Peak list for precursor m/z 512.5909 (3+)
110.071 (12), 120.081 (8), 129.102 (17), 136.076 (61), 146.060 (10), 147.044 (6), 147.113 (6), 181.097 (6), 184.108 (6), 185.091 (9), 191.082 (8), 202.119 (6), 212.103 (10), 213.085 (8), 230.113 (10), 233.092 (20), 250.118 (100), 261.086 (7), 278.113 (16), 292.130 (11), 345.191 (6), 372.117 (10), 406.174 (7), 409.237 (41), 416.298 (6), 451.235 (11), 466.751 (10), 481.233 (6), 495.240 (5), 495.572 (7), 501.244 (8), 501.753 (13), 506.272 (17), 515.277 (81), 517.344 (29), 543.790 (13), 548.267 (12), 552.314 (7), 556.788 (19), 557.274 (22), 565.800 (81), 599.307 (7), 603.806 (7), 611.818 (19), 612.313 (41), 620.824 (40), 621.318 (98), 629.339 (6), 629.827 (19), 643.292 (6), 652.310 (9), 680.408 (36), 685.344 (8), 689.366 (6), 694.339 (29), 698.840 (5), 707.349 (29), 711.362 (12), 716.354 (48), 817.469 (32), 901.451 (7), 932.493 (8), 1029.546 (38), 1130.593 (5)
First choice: NYQTPDHYTLRK
Chance of being right: 0.99
Close rivals: n/a
Modified residues: none | Molecular formula: C68H102N20O21 | Theoretical neutral mass: 1534.7528 Da | Precursor mass error: -1.3 ppm | Bond coverage: 10 of 11 | Observed mass: 1534.751 Da | Order not fixed by the main ion series: L10-R11
What each peak is: 110.07 [imm(H)], 129.10 [y1-H2O], 136.08 [imm(Y)], 147.11 [y1], 185.09 [internal-PD-CO], 202.12 [internal-QT-CO], 212.10 [internal-QT-H2O], 213.09 [internal-PD], 230.11 [internal-QT], 250.12 [a2], 261.09 [b2-NH3], 278.11 [b2], 292.13 [internal-YQ], 406.17 [b3], 409.24 [y6^2], 416.30 [y3], 466.75 [y7^2], 506.27 [y8-H2O^2], 515.28 [y8^2], 517.34 [y4], 565.80 [y9^2], 620.82 [y10-H2O^2], 621.32 [y10-NH3^2], 629.83 [y10^2], 680.41 [y5], 711.36 [y11^2], 817.47 [y6], 932.49 [y7], 1029.55 [y8], 1130.59 [y9]

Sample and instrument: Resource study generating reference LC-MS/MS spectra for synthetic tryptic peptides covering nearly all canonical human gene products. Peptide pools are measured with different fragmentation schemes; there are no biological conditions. The sample: run type: standard. The peptide ions were fragmented by HCD. The peptides are synthetic standards.